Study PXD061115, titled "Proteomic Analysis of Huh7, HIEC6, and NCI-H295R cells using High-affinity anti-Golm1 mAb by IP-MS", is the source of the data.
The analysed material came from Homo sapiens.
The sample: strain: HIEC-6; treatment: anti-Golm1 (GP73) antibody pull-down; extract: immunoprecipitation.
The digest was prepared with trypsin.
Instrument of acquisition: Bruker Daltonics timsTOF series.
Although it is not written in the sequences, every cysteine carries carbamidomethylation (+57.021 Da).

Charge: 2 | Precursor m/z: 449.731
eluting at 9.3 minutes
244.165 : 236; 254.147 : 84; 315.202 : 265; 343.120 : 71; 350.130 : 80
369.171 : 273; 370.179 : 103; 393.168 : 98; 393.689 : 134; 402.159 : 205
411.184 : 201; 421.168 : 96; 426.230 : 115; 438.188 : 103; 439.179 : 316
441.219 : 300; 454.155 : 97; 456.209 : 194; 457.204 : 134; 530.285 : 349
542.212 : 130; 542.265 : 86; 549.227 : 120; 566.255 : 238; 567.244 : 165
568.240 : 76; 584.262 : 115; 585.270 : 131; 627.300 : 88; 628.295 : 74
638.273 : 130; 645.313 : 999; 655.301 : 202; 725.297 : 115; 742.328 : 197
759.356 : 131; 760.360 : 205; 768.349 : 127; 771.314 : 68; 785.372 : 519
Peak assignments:
y2	244.17
b2	254.15
y3	315.20
b3	369.17
internal DSQA	402.16
y4-NH3	426.23
b4-H2O	438.19
b4-NH3	439.18
p-NH3^2	441.22
b4	456.21
y5	530.29
b5-H2O	566.26
b5-NH3	567.24
b5	584.26
y6-H2O	627.30
y6-NH3	628.30
b6-NH3	638.27
y6	645.31
b6	655.30
y7-NH3	742.33
y7	759.36
Top hit: [Delta:H(2)C(2)]-LNDSQAPK (fair)
Observed mass: 897.447 Da